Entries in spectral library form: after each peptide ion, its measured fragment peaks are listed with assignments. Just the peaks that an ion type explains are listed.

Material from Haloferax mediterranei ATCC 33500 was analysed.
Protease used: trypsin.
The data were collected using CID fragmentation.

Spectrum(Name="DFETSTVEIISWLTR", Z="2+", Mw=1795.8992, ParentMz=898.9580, MZ=[86.095,235.105,263.101,276.166,389.247,392.142,475.186,493.194,662.359,663.256,762.334,775.445,780.339,888.540,891.381,909.374,1017.572,1116.638,1304.710], ab=[90,61,100,33,37,52,61,70,79,37,81,76,55,38,39,48,99,38,34], annotation=["imm L/I","a2","b2","y2","y3","b3","b4-H2O","b4","y5","b6-H2O","b7-H2O","y6","b7","y7","b8-H2O","b8","y8","y9","y11"])
Reliability: very strong, 99%